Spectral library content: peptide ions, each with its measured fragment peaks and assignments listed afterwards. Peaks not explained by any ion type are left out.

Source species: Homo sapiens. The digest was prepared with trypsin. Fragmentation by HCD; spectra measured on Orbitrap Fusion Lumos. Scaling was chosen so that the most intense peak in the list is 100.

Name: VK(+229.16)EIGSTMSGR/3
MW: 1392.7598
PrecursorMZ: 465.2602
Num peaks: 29
158.092 7 y1-NH3
175.119 9 y1
215.114 3 y2-NH3
229.169 2 b2(2+)
230.170 40 whole tag
232.140 3 y2
267.129 2 y5-H2O(2+)
293.692 2 b3(2+)
302.146 7 y3-NH3
319.173 14 y3
433.187 4 y4-NH3
440.306 3 b2-NH3
450.213 18 y4
457.334 46 b2
487.308 12 internal-K(+229.16)E
551.261 15 y5
558.381 15 a3
586.376 80 b3
638.292 17 y6
638.848 2 y10-H2O(2+)
647.853 6 y10(2+)
657.411 2 internal-K(+229.16)EIG
671.465 2 a4
677.303 13 y7-H2O
678.293 6 y7-NH3
695.313 100 y7
699.459 2 b4
808.396 8 y8
937.439 3 y9
Assignment confidence: 99%